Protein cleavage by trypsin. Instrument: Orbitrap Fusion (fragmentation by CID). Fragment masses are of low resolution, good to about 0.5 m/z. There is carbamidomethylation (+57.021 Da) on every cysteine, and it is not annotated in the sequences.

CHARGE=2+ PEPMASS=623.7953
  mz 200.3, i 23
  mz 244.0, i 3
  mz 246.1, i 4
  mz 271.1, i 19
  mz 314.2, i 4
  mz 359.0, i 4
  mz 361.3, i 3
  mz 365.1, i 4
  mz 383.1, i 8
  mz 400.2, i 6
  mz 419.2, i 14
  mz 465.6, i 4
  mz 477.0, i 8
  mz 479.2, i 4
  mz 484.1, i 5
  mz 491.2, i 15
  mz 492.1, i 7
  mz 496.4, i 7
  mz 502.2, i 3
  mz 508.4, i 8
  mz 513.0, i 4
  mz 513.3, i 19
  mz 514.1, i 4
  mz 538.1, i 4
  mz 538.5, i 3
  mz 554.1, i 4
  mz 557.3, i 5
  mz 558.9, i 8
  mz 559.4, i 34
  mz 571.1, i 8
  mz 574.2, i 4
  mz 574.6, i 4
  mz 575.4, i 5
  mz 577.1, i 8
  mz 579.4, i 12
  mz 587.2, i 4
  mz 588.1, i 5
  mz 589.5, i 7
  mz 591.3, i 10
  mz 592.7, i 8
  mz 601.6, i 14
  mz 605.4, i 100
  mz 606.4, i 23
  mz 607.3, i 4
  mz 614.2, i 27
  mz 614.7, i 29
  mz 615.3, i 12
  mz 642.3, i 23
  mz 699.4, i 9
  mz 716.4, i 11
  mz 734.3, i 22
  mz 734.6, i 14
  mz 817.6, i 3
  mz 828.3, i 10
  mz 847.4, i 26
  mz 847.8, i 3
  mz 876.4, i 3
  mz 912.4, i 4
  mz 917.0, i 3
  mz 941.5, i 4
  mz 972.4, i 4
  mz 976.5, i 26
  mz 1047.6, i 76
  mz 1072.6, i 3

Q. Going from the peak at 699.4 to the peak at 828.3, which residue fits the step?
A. Observed 128.9, residue mass 129.0, matched to glutamate (E).

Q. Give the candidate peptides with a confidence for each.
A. AQAELEGEGSGAK
Confidence: 99%

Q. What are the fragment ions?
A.
* 419.2 = y5
* 605.4 = y7
* 734.3 = y8
* 847.4 = y9
* 976.5 = y10
* 1047.6 = y11
* 271.1 = b3
* 400.2 = b4
* 513.3 = b5
* 642.3 = b6
* 699.4 = b7
* 828.3 = b8
* 972.4 = b10
* 587.2 = y7-H2O
* 716.4 = y8-H2O
* 579.4 = y12-H2O²⁺
* 383.1 = b4-NH3
* 496.4 = b5-NH3
* 200.3 = b2 or y2-H2O
* 614.7 = precursor-H2O²⁺
* 514.1 = b5 13C
* 606.4 = y7 13C

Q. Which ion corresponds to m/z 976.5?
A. m/z 976.5 is identified as y10, representing the last 10 residues (ELEGEGSGAK), charge 1+.

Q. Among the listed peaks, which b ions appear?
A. b3, b4, b5, b6, b7, b8 and b10.